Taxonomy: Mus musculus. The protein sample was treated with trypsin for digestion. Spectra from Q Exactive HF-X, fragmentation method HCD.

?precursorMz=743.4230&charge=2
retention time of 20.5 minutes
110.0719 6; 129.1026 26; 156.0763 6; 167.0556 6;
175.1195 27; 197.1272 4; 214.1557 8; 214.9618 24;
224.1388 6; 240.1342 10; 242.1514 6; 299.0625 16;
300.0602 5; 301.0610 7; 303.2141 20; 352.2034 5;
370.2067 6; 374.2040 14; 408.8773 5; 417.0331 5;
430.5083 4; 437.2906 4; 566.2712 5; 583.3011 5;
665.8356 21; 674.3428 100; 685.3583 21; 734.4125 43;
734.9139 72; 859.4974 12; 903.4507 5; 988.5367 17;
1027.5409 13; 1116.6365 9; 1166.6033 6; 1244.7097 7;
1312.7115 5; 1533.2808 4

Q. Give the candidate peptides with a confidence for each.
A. QLQKEKDLAEKR
Confidence: near certain

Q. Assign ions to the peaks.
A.
y1 175.1195
y2 303.2141
y7 859.4974
y8 988.5367
y9 1116.6365
y10 1244.7097
b2 242.1514
b3 370.2067
b2-H2O 224.1388
b3-H2O 352.2034
b10-NH3 1166.6033
a2 214.1557
precursor-H2O^2+ 734.4125
precursor-NH3^2+ 734.9139

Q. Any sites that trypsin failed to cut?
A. 3 found, after K4, K6 and K11.

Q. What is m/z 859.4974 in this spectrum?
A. At m/z 859.4974 the ion is y7, which denotes the last 7 residues (KDLAEKR), charge 1+.

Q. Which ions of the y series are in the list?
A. y1, y2, y7, y8, y9 and y10.

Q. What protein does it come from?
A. U4/U6.U5 tri-snRNP-associated protein 1 (Sart1, Q9Z315), residues 209 to 220.